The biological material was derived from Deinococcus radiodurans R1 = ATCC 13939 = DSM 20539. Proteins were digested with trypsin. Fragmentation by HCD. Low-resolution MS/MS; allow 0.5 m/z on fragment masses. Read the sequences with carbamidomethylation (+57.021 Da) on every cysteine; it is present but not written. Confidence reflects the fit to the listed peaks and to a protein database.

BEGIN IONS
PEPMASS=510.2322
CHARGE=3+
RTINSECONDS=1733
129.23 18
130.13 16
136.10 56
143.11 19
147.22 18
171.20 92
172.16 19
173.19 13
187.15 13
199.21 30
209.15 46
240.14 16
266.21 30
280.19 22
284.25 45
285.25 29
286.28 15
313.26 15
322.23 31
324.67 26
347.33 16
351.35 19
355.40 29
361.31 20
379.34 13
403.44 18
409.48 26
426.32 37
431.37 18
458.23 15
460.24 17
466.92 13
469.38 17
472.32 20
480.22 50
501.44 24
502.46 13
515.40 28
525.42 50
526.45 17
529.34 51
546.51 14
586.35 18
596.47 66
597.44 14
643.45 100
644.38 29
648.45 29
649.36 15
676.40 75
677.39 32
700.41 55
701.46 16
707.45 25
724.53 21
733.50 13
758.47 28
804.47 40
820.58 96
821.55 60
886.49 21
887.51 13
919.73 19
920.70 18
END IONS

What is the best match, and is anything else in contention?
{"AHAAEYGADPDFHK": "high"}

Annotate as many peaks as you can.
147.22 is y1, 284.25 is y2, 431.37 is y3, 643.45 is y5, 758.47 is y6, 525.42 is y9^2+, 209.15 is b2, 280.19 is b3, 351.35 is b4, 480.22 is b5, 700.41 is b7, 129.23 is y1-H2O, 266.21 is y2-H2O, 529.34 is y4-NH3, 322.23 is b6^2+ or y5^2+, 886.49 is y8 or b9, 136.10 is Y immonium, 644.38 is y5 iso1, 701.46 is b7 iso1